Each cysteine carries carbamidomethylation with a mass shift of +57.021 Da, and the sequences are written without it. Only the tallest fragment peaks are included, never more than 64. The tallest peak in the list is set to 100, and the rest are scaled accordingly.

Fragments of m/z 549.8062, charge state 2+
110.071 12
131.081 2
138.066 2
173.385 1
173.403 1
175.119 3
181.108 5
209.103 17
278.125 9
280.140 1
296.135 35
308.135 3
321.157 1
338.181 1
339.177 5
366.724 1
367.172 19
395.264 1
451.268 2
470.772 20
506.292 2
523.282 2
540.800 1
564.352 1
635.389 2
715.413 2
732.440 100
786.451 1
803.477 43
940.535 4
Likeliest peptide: SAHAPALLYR
Estimated confidence: 99%
Protein match: Ribonuclease G (rng, A0A0D8FY37) | Protein's organism: Ferrimicrobium acidiphilum
Marked peaks:
* 175.119 = y1
* 338.181 = y2
* 451.268 = y3
* 564.352 = y4
* 635.389 = y5
* 732.440 = y6
* 366.724 = y6 2+
* 803.477 = y7
* 940.535 = y8
* 470.772 = y8 2+
* 506.292 = y9 2+
* 296.135 = b3
* 367.172 = b4
* 321.157 = y2-NH3
* 715.413 = y6-NH3
* 786.451 = y7-NH3
* 278.125 = b3-H2O
* 131.081 = a2
* 339.177 = a4
* 540.800 = parent-H2O 2+
* 181.108 = internal-AH-CO
* 209.103 = internal-AH
* 280.140 = internal-AHA
* 395.264 = internal-PALL
* 110.071 = Imm-H

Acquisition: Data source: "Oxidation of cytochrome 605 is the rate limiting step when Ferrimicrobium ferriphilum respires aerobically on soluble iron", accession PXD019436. Organism(s): Ferrimicrobium acidiphilum DSM 19497. The sample: run type: fraction series; strain: DSM 19497; material: cells; fraction: basic reverse phase fraction 09. Digestion: trypsin. Note that the data were acquired on Orbitrap Fusion with HCD fragmentation.